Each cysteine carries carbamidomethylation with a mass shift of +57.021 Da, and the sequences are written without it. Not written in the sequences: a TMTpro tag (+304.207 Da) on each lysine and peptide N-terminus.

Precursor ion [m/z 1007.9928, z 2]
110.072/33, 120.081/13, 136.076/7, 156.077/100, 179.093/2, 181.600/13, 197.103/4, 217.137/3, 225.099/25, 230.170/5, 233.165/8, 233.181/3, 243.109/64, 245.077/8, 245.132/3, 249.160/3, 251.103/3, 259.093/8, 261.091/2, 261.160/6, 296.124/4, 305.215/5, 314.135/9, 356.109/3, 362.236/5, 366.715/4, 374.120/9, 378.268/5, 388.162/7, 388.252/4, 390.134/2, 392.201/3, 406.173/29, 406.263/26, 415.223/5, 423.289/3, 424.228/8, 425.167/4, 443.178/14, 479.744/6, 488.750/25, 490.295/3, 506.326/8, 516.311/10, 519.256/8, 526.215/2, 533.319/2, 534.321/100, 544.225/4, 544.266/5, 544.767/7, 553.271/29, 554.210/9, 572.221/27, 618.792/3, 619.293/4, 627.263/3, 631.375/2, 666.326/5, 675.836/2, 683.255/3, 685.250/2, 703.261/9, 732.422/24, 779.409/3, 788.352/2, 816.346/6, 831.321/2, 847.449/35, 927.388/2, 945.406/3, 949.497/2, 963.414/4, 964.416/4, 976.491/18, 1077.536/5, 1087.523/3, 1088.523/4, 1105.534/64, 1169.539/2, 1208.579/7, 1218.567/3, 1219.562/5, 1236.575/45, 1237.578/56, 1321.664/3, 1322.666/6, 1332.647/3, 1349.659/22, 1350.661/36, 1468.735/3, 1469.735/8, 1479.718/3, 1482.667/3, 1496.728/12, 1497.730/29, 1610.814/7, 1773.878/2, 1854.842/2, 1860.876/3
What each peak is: y1 +H at 156.077; y2 +S at 243.109; y3 +Y at 406.173; y4 +I at 519.256; y5 +F at 666.326; y6 +L at 779.409; b1 +T at 406.263; b2 +Q at 534.321; b3 +P at 631.375; b4 +T at 732.422; b5 +D at 847.449; b6 +E at 976.491; b7 +E at 1105.534; b8 +M at 1236.575; b9 +L at 1349.659; b10 +F at 1496.728; y2-H2O at 225.099; y3-H2O at 388.162; b2-H2O at 516.311; b7-H2O at 1087.523; b8-H2O at 1218.567; a1 at 378.268; a2 at 506.326; a7 at 1077.536; a8 at 1208.579; a9 at 1321.664; a10 at 1468.735; int. ML-CO at 217.137; int. LF-CO at 233.165; int. DE at 245.077; int. ML at 245.132; int. YS at 251.103; int. EE at 259.093; int. EM at 261.091; int. LF at 261.160; int. PTD-H2O at 296.124; int. PTD at 314.135; int. DEE-H2O at 356.109; int. DEE at 374.120; int. EEM at 390.134; int. MLF at 392.201; int. PTDE at 443.178; int. PTDEE at 572.221; int. PTDEEM at 703.261; immonium H at 110.072; immonium F at 120.081; immonium Y at 136.076; tag ion at 305.215; b8 isotope at 1237.578; b9 isotope at 1350.661
Best hit: TQPTDEEMLFIYSH (prob. 99%)
Modifications: only the fixed ones | Matched intensity: 77% | Bond coverage: 13 of 13 | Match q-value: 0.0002 | Protein match: Acyl-CoA-binding protein (Dbi, P31786) | Residues: 18-31 | Taxon: Mus musculus | Neutral mass: 2013.971 Da | Stretches of unproven order: none

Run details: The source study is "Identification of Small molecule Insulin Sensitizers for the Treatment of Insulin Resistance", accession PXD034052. The sample comes from Mus musculus. Conditions of this sample: multiplex: pooled TMTpro-16plex channels of mixed experimental conditions. For digestion, trypsin was used. Acquired on Orbitrap Eclipse with HCD.